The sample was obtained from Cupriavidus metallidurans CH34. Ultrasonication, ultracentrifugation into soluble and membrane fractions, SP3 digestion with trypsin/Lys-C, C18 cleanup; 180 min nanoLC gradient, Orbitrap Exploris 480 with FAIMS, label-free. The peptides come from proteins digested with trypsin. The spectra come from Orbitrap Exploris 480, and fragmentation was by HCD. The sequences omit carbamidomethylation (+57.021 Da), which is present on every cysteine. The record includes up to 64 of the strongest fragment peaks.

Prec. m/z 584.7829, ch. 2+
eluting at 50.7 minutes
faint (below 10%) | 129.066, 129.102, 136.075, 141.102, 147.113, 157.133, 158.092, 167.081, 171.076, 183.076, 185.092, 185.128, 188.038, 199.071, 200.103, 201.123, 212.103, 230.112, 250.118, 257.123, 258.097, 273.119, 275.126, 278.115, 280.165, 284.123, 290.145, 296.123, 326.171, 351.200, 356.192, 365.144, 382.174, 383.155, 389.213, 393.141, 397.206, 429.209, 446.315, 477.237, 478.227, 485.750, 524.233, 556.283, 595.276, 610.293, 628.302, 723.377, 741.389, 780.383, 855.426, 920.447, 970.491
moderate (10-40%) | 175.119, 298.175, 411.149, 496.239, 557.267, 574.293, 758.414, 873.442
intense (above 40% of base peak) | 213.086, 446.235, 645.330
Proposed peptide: [-17.0265]-QSPDIAQGVDR (confidence 0.99)
PTMs: cyclisation to pyroglutamate on the N-terminus; Elemental formula: C48H77N15O19; Calculated mass: 1167.5520 Da; Mass error: -0.7 ppm; Bonds covered: 9 of 10; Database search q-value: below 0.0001; Taxon: Cupriavidus metallidurans; Neutral mass: 1167.551 Da; Stretches of unproven order: Q1-S2
Annotation: y1 = 175.119, y2 = 290.145, y3 = 389.213, y4 = 446.235, y5 = 574.293, y6 = 645.330, y7 = 758.414, y8 = 873.442, y9 = 970.491, y9(2+) = 485.750, b2 = 199.071, b3 = 296.123, b4 = 411.149, b5 = 524.233, b6 = 595.276, y1-NH3 = 158.092, y2-NH3 = 273.119, y4-NH3 = 429.209, y5-H2O = 556.283, y5-NH3 = 557.267, y6-NH3 = 628.302, y7-NH3 = 741.389, y8-H2O = 855.426, y9-NH3(2+) = 477.237, b3-H2O = 278.115, b4-H2O = 393.141, a2 = 171.076, a4 = 383.155, a5 = 496.239, IA-CO internal = 157.133, SP-H2O internal = 167.081, SP internal = 185.092, IA internal = 185.128, AQ internal = 200.103, PD internal = 213.086, AQG internal = 257.123, PDI internal = 326.171, AQGV internal = 356.192, PDIA internal = 397.206